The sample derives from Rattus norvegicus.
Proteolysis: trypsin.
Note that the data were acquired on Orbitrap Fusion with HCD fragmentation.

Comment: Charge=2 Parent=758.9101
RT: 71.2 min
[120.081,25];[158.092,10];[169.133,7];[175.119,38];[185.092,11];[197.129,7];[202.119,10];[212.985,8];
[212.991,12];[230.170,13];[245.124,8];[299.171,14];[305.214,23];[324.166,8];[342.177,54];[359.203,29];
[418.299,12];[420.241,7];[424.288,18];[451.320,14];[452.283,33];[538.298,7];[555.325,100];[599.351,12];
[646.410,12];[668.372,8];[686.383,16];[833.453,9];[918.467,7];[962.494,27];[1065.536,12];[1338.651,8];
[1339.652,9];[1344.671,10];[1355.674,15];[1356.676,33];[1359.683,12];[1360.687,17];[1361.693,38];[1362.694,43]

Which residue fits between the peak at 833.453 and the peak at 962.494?
The interval measures 129.041 and matches glutamate (E), residue mass 129.043.

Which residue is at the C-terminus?
It is arginine (R).

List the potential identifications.
(tmtpro)-FFSFEPVPSR [99%]

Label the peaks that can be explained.
imm(F): 120.081
y1-NH3: 158.092
PV-CO internal: 169.133
y1: 175.119
PS internal: 185.092
PV internal: 197.129
y2-NH3: 245.124
tag ion: 305.214
y3-NH3: 342.177
y3: 359.203
a1: 424.288
b1: 452.283
y5-NH3: 538.298
y5: 555.325
b2: 599.351
b3-H2O: 668.372
b3: 686.383
b4: 833.453
y8: 918.467
b5: 962.494
y9: 1065.536

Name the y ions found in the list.
y1, y3, y5, y8 and y9.